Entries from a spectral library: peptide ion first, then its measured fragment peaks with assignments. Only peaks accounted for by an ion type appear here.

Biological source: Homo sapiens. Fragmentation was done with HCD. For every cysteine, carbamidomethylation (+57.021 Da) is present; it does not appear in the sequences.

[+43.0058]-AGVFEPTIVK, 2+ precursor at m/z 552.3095
147.113 9 y1
172.071 26 b2
181.097 6 int. PT-H2O
199.107 5 int. PT
243.145 39 a3
246.180 7 y2
271.140 28 b3
277.118 12 int. FE
294.180 9 int. PTI-H2O
312.191 10 int. PTI
359.263 6 y3
411.260 8 int. PTIV
557.365 64 y5
668.397 12 y6-H2O
686.407 18 y6
833.475 100 y7
989.566 18 y9
Probability: 99%

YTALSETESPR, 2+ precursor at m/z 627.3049
102.055 5 imm(E)
136.076 75 imm(Y)
173.093 5 int. TA
175.119 27 y1
237.124 42 a2
247.108 78 b2-H2O
255.145 8 y2-NH3
265.119 24 b2
272.171 7 y2
318.145 59 b3-H2O
336.156 8 b3
359.202 6 y3
488.253 5 y4
589.294 24 y5
718.335 21 y6
805.367 100 y7
918.459 36 y8
989.487 66 y9
1090.543 21 y10
Probability: 99%

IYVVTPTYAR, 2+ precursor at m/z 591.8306
136.077 54 imm(Y)
171.150 9 int. VV-CO
175.120 8 y1
199.109 2 int. TP
199.146 9 int. VV
201.124 3 int. VT
235.145 9 int. YV-CO
246.158 2 y2
249.161 95 a2
263.141 9 int. YV
277.156 97 b2
282.184 1 int. VVT-H2O
300.193 5 int. VVT
304.165 1 y5²⁺
362.208 2 int. YVV
376.225 25 b3
392.196 2 y3-NH3
409.223 2 y3
445.250 1 y8-NH3²⁺
475.295 2 b4
510.267 2 y4
607.324 63 y5
691.345 3 y6-NH3
708.372 67 y6
789.431 4 y7-H2O
807.441 87 y7
888.503 1 y8-H2O
889.484 1 y8-NH3
906.509 100 y8
1069.576 16 y9
Probability: 99%

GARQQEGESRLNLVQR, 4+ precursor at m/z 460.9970
101.071 47 a2
102.055 25 imm(E)
129.065 18 b2
175.118 26 y1
285.165 16 b3
303.176 28 y2
396.196 13 b4-NH3
402.242 13 y3
413.223 16 b4
493.296 62 y8²⁺
541.280 11 b5
557.818 19 y9²⁺
571.639 11 y14³⁺
571.974 15 y14³⁺ iso1
586.327 100 y10²⁺
641.844 11 y11-H2O²⁺
642.342 12 y11-NH3²⁺
650.850 21 y11²⁺
Probability: 99%

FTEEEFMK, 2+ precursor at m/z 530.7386
120.081 100 imm(F)
129.103 24 y1-H2O
130.087 10 y1-NH3
147.113 21 y1
221.129 36 a2
231.115 4 b2-H2O
249.124 11 b2
278.156 8 y2
425.222 12 y3
554.266 11 y4
683.307 20 y5
812.346 54 y6
913.399 48 y7
Probability: 99%

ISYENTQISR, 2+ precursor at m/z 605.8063
84.045 13 imm(E-H2O)
86.097 100 imm(L/I)
101.072 6 imm(Q)
102.056 11 imm(E)
136.076 91 imm(Y)
173.129 23 a2
175.119 20 y1
183.113 12 b2-H2O
201.124 33 b2
223.108 22 int. SY-CO
251.103 7 int. SY
262.152 15 y2
265.118 14 int. YE-CO
293.114 9 int. YE
375.236 10 y3
503.295 11 y4
701.358 7 y6-NH3
718.385 39 y6
829.415 8 y7-H2O
847.427 31 y7
1010.493 28 y8
1097.525 29 y9
Probability: 99%